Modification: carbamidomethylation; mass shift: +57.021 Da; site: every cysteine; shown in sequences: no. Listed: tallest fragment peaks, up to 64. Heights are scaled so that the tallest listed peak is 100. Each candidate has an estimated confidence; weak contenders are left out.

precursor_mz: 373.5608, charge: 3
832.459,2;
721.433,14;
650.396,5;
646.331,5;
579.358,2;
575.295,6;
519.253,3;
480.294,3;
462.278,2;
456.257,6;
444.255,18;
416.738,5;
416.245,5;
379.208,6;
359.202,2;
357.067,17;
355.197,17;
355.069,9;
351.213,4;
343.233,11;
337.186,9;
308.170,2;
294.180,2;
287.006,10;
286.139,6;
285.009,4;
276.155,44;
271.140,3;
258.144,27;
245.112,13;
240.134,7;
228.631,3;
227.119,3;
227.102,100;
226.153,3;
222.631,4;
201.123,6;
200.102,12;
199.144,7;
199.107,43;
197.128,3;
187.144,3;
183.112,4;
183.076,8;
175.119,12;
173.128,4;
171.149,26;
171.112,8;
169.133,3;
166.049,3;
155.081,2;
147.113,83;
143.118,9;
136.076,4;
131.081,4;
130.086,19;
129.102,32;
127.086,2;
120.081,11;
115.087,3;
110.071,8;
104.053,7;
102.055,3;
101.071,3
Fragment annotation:
- 147.113: y1 +K
- 343.233: y3 +PV
- 480.294: y4 +H
- 579.358: y5 +V
- 650.396: y6 +A
- 721.433: y7 +A
- 199.144: b2 +VV
- 129.102: y1-H2O
- 130.086: y1-NH3
- 462.278: y4-H2O
- 832.459: y8-NH3
- 416.738: y8-NH3 2+
- 171.149: a2
- 271.140: int AQA
- 308.170: int AVH
- 379.208: int AAVH
- 101.071: imm(Q)
- 110.071: imm(H)
Assignment: VVAQAAVHPVK (99%)
PTMs: none | Formula: C51H87N15O13 | Precursor error: -0.2 ppm | Stretches of unproven order: A3-Q4, P9-V10

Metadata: Species of origin: Marchantia polymorpha. The sample: run type: fraction series; material: thallus with rhizoids; pooled conditions: Tak-1, Tak-2, Mpfer-1, Mpmri-1; extract: strong cation exchange fractionation; fraction: SCX fraction 8. The proteins were cleaved with trypsin. Precursors were fragmented using HCD; instrument: Q Exactive Plus.